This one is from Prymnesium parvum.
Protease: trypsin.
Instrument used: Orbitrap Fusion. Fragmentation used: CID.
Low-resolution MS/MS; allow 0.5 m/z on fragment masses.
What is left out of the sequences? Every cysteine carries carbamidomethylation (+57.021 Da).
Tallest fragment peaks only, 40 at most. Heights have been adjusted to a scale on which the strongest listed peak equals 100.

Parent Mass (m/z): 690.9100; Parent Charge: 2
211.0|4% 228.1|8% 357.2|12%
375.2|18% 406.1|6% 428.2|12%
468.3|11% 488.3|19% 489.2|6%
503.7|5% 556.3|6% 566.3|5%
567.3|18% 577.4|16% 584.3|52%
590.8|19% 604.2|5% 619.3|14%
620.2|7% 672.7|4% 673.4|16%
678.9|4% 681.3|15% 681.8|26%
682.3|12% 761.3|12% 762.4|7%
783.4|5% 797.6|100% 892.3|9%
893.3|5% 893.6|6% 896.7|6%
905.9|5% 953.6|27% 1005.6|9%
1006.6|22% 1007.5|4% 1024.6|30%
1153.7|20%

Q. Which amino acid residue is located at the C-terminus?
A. Arginine [R].

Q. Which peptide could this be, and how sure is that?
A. NLEAGVPLVILSR - 0.99

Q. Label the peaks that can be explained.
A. 797.6: y7, 584.3: b6, 1024.6: y10, 953.6: y9, 681.8: precursor-H2O(2+), 1006.6: b10, 1153.7: y11, 488.3: y4, 375.2: y3, 567.3: b6-NH3, 577.4: y11(2+), 681.3: b7, 428.2: b4, 357.2: b3, 468.3: b5-NH3 or y9-H2O(2+), 228.1: b2, 896.7: y8, 489.2: y4 M+1, 893.6: b9, 556.3: a6, 566.3: b6-H2O, 211.0: b2-NH3